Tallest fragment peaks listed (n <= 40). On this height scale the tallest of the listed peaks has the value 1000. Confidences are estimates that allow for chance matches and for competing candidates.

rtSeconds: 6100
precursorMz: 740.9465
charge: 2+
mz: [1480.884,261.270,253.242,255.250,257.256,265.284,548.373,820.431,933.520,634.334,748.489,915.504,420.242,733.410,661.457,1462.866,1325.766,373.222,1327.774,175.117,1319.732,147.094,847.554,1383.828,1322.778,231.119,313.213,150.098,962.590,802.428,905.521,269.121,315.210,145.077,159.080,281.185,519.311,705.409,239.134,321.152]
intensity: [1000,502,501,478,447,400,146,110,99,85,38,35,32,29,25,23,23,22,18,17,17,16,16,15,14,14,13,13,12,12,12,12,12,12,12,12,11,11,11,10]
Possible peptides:
- [TMTpro]-DVDVSLPK[TMTpro]	very high, 99%
Elemental formula: C54[13C]14H115N11[15N]4O20
Calculated mass: 1479.8794 Da
Mass error: -0.6 ppm
Backbone bonds with an ion: 6 of 7
Residues whose order the peaks leave open: P7-K8
Matched peaks:
420.242,b1
519.311,b2
548.373,y2
634.334,b3
661.457,y3
705.409,a4
733.410,b4
748.489,y4
802.428,b5-H2O
820.431,b5
847.554,y5
905.521,a6
915.504,b6-H2O
933.520,b6
962.590,y6
1480.884,parent

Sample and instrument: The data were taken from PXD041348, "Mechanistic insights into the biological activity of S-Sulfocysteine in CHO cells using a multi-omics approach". Biological source: Cricetulus griseus. The sample: run type: fraction series; strain: CHO-K1 GS; material: cells; extract: tryptic peptides, high pH reversed-phase fraction; fraction: fraction 2. Digested with trypsin. The measurements were made on timsTOF Pro.